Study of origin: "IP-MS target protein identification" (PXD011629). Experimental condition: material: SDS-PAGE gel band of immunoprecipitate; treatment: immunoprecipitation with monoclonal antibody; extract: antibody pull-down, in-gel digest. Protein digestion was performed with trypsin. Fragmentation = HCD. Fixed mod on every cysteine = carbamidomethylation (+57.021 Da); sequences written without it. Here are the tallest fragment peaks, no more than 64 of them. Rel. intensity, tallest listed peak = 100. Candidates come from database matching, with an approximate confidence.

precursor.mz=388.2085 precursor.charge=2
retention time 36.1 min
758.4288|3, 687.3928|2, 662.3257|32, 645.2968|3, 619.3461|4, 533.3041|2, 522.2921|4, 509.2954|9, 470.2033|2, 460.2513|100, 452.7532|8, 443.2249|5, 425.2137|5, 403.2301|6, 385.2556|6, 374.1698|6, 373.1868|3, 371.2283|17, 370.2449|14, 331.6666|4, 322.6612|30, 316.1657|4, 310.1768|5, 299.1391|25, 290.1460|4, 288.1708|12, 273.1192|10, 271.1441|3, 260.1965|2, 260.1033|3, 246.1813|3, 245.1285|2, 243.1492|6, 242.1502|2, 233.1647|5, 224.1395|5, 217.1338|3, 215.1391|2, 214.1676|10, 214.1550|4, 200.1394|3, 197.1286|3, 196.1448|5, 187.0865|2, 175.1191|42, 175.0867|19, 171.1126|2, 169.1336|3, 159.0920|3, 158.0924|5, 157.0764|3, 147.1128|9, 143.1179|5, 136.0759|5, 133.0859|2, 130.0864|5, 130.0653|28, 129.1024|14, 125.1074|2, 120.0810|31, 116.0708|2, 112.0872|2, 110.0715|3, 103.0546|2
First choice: FPAAVDR 0.50; or FPAGDLR 0.10
Precursor neutral mass: 774.402 Da
Peak annotations for the leading candidate:
  175.1191 y1
  290.1460 y2
  460.2513 y4
  245.1285 b2
  316.1657 b3
  158.0924 y1-NH3
  273.1192 y2-NH3
  443.2249 y4-NH3
  217.1338 a2
  288.1708 a3
  242.1502 internal-AAV
  112.0872 imm R-NH3
  120.0810 imm F